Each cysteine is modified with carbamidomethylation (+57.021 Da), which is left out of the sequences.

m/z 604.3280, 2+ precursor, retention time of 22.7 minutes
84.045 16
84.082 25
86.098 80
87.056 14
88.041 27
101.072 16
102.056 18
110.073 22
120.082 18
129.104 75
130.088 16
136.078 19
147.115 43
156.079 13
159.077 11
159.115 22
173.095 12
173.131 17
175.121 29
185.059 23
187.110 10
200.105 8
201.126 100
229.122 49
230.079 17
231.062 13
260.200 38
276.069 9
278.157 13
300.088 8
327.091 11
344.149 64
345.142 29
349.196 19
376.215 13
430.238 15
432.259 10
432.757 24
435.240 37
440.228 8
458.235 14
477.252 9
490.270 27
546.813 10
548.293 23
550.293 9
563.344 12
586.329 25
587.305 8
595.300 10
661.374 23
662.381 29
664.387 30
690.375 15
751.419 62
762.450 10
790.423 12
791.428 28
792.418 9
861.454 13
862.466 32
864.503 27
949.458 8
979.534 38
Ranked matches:
#1 DLDLSTKPYR (high)
Elemental formula: C53H86N14O18 | Theoretical neutral mass: 1206.6245 Da | Share of listed intensity explained: 44% | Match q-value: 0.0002 | From protein: Ribosome biogenesis protein BOP1 (BOP1, Q14137) | Taxon: Homo sapiens | Measured neutral mass: 1206.641 Da | Residues the ladder does not order: T6-K7, P8-Y9
Fragment assignments: y1 (175.121) | y3 (435.240) | y5 (664.387) | y6 (751.419) | y6 2+ (376.215) | y7 (864.503) | y7 2+ (432.757) | y8 (979.534) | y8 2+ (490.270) | y9 2+ (546.813) | b2 (229.122) | b3 (344.149) | a1 (88.041) | a2 (201.126) | immonium K-NH3 (84.082) | immonium L/I (86.098) | immonium Y (136.078)

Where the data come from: The sample was prepared from Homo sapiens. The sample: strain: HK-2; material: cells; treatment: sodium oxalate. The peptides come from proteins digested with trypsin. The measurements used Q Exactive as the mass spectrometer and HCD for fragmentation.